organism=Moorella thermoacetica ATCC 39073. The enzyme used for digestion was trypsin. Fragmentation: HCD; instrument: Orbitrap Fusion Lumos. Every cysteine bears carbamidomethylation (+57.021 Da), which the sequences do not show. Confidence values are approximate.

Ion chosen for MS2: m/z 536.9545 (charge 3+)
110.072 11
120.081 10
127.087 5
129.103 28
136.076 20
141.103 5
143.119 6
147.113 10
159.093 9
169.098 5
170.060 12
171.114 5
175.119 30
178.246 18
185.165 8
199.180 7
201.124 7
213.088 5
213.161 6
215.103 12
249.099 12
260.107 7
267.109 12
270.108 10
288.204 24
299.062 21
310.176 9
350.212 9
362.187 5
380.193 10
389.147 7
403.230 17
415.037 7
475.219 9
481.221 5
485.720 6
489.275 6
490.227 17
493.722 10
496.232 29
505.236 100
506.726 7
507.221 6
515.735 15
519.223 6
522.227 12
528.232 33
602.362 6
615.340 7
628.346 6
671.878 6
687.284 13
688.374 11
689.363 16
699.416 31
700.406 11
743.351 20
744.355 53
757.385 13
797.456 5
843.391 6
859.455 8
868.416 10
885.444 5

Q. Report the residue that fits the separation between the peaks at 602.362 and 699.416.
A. The two peaks differ by 97.054; this matches proline (P), residue mass 97.053.

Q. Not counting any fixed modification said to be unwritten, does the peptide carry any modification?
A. Negative.

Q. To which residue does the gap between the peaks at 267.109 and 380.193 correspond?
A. A residue mass of 113.084, that of leucine or isoleucine (L/I), matches the observed gap of 113.084.

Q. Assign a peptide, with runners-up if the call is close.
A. EHLWESKPLNSIR
Certainty: 99%
Competing matches: none found

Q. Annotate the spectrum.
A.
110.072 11 imm. H
120.081 10 ?
127.087 5 ?
129.103 28 ?
136.076 20 ?
141.103 5 ?
143.119 6 ?
147.113 10 ?
159.093 9 imm. W
169.098 5 ?
170.060 12 ?
171.114 5 ?
175.119 30 y1
178.246 18 ?
185.165 8 ?
199.180 7 ?
201.124 7 ?
213.088 5 ?
213.161 6 ?
215.103 12 ?
249.099 12 b2-H2O
260.107 7 ?
267.109 12 b2
270.108 10 ?
288.204 24 y2
299.062 21 ?
310.176 9 ?
350.212 9 y6²⁺
362.187 5 b3-H2O
380.193 10 b3
389.147 7 ?
403.230 17 ?
415.037 7 ?
475.219 9 ?
481.221 5 ?
485.720 6 ?
489.275 6 y4
490.227 17 ?
493.722 10 ?
496.232 29 ?
505.236 100 ?
506.726 7 ?
507.221 6 ?
515.735 15 ?
519.223 6 ?
522.227 12 ?
528.232 33 ?
602.362 6 y5
615.340 7 y10²⁺
628.346 6 ?
671.878 6 y11²⁺
687.284 13 ?
688.374 11 ?
689.363 16 ?
699.416 31 y6
700.406 11 ?
743.351 20 ?
744.355 53 ?
757.385 13 ?
797.456 5 ?
843.391 6 ?
859.455 8 ?
868.416 10 ?
885.444 5 ?

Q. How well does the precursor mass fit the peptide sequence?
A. That is an error of -0.2 ppm, since the calculated m/z is 536.9546.

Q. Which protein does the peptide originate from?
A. Phosphoesterase, RecJ-like protein (Moth_1052, Q2RJM3), residues 195 to 207 (shared; other genes: 1).

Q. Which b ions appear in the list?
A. b2 and b3.

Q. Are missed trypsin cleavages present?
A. Missed cleavages: none.